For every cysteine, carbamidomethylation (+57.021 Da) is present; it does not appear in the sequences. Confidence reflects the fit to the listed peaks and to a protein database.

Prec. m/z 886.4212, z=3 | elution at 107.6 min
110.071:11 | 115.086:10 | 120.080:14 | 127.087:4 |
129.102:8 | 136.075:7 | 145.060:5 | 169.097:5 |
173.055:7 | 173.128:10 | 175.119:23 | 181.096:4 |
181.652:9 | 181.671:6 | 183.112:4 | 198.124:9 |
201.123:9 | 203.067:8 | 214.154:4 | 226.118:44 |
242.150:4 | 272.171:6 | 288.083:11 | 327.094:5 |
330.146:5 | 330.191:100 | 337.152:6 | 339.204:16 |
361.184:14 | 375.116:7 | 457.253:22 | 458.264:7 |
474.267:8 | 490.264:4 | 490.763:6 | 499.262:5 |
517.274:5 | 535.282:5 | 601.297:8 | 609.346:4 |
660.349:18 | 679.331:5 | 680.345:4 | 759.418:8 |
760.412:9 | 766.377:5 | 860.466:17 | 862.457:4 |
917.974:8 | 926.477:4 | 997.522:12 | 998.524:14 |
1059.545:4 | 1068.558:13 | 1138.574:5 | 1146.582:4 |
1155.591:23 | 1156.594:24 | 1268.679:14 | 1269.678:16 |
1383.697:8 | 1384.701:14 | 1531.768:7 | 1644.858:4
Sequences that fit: {"LSDGDDGEPQLFDLSAHTVWIGER": "near certain"}
Mods: none | Chemical formula: C116H173N31O41 | Calculated monoisotopic mass: 2656.2405 Da | Mass error: +0.5 ppm | Bond coverage: 12 of 23 | Taxon: Mycobacterium tuberculosis | Stretches of unproven order: L1-S2, D3-F12, G22-E23
Labelled peaks: 110.071 H immonium; 120.080 F immonium; 173.128 a2; 175.119 y1; 181.096 y3(2+); 183.112 b2-H2O; 201.123 b2; 288.083 DGD internal; 339.204 PQL internal; 361.184 y3; 375.116 SDGD internal; 474.267 y4; 490.264 y8-H2O(2+); 499.262 y8(2+); 601.297 PQLFD internal; 660.349 y5; 759.418 y6; 860.466 y7; 926.477 y16-NH3(2+); 997.522 y8; 998.524 y8+i; 1068.558 y9; 1138.574 y10-NH3; 1155.591 y10; 1156.594 y10+i; 1268.679 y11; 1269.678 y11+i; 1383.697 y12

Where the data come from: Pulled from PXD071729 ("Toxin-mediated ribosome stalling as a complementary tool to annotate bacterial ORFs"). The sample originates from Mycobacterium tuberculosis H37Rv. The digesting enzyme was trypsin. Spectrometer: Orbitrap Eclipse.